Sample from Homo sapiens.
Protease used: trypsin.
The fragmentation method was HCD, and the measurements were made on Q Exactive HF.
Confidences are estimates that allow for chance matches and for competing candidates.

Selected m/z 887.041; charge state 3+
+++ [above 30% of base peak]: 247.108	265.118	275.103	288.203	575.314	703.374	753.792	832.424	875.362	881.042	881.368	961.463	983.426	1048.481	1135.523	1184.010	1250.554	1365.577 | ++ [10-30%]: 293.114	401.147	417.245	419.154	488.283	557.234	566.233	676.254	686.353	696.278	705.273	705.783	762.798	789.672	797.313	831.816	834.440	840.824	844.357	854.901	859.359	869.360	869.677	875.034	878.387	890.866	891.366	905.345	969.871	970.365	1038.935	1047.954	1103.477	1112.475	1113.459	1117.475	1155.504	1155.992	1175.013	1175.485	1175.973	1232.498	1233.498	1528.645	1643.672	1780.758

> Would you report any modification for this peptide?
No, there is none to report.

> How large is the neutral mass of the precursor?
Computed: 2658.101 Da. Method: (m/z − 1.00728) × 3.

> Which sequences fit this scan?
EYGSQEGKHDYDDSSEEQSAEIR
Match probability: 99%
Other candidates: n/a

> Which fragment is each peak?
[(265.118, "a2"), (275.103, "b2-H2O"), (288.203, "y2"), (293.114, "b2"), (417.245, "y3"), (419.154, "b4-H2O"), (488.283, "y4"), (557.234, "b10-H2O²⁺"), (566.233, "b10²⁺"), (575.314, "y5"), (676.254, "b6-H2O"), (686.353, "y6-NH3"), (696.278, "b12-H2O²⁺"), (703.374, "y6"), (753.792, "b13-H2O²⁺"), (762.798, "b13²⁺"), (789.672, "y21³⁺"), (797.313, "b14-H2O²⁺"), (832.424, "y7"), (840.824, "b15-H2O²⁺"), (881.042, "precursor-H2O³⁺"), (881.368, "precursor-NH3³⁺"), (890.866, "y15²⁺"), (891.366, "y15²⁺ 13C"), (905.345, "b16-H2O²⁺"), (961.463, "y8"), (969.871, "b17-H2O²⁺"), (970.365, "b17-NH3²⁺"), (983.426, "y17²⁺"), (1038.935, "y18-H2O²⁺"), (1047.954, "y18²⁺"), (1048.481, "y9"), (1103.477, "y19-NH3²⁺"), (1113.459, "b10-H2O"), (1135.523, "y10"), (1155.504, "y20²⁺"), (1175.013, "y21-H2O²⁺"), (1175.485, "y21-NH3²⁺"), (1184.010, "y21²⁺"), (1250.554, "y11"), (1365.577, "y12"), (1528.645, "y13"), (1643.672, "y14")]